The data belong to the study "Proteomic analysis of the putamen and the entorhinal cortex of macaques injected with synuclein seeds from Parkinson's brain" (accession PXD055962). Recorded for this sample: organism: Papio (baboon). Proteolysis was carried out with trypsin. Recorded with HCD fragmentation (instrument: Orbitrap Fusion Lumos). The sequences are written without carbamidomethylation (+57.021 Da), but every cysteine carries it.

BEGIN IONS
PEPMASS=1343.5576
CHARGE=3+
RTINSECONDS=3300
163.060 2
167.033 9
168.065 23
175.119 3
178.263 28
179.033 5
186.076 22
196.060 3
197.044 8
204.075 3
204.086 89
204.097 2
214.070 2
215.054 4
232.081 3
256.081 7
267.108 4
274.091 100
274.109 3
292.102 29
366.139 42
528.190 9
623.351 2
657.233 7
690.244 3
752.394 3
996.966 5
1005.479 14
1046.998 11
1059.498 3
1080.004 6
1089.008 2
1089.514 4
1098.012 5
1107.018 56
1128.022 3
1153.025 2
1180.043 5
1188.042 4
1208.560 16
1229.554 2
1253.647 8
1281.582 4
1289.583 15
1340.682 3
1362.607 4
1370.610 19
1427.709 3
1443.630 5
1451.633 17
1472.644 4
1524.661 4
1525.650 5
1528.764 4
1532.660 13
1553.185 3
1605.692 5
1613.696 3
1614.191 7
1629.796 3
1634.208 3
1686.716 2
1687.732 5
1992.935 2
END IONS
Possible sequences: {"HEN[+2018.7084]TTSSPIQYEFSLTR": 0.90}
Molecular formula: C164H258N28O88 | Calculated monoisotopic mass: 4027.6574 Da | Mass error: -1.6 ppm | Explained intensity: 69% | Bond coverage: 9 of 16 | From protein: Thy-1 membrane glycoprotein (THY1, A0A096N7S0) | Order not fixed by the main ion series: H1-E2, P8-Y11, F13-T16
Peak labels:
168.065  HexNAc-2H2O oxonium
175.119  y1
186.076  HexNAc-H2O oxonium
204.086  HexNAc oxonium
267.108  b2
274.091  NeuAc-H2O oxonium
292.102  NeuAc oxonium
366.139  HexHexNAc oxonium
528.190  Hex2HexNAc oxonium
623.351  y5
657.233  HexHexNAcNeuAc oxonium
752.394  y6
1005.479  Y0^2
1107.018  Y1^2
1180.043  Y1+Fuc^2
1208.560  Y2^2
1253.647  y10
1281.582  Y2+Fuc^2
1289.583  Y3^2
1340.682  y11
1427.709  y12
1451.633  Y5^2
1528.764  y13
1629.796  y14